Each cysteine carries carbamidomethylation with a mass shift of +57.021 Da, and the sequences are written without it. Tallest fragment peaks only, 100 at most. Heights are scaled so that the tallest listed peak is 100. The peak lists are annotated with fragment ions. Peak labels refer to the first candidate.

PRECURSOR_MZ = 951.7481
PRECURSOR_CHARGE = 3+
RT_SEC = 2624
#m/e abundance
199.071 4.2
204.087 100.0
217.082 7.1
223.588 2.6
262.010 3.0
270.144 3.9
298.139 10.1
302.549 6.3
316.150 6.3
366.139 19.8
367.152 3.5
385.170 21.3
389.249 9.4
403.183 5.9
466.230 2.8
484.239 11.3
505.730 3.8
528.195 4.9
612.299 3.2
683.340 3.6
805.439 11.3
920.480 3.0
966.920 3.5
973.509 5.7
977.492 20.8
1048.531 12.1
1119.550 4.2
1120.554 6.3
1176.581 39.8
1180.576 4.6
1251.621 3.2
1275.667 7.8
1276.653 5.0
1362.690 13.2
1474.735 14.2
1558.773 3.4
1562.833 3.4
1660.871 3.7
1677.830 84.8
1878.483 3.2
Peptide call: no peptide assigned
Measured neutral mass: 2852.222 Da

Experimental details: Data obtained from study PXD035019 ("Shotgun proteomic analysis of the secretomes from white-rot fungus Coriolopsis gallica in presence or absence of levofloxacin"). This one is from Coriolopsis gallica. Culture supernatant proteins run briefly on SDS-PAGE as a single band, in-gel trypsin digestion, nano C18 LC with a 90 min gradient, Q Exactive HF data-dependent HCD MS/MS (top 20). Experimental condition: strain: CLBE55 (BRFM 3473); material: culture supernatant (secretome); medium: M7 medium with 300 µM CuSO4. Proteins were proteolysed with trypsin. Tandem mass spectra were obtained on Q Exactive HF.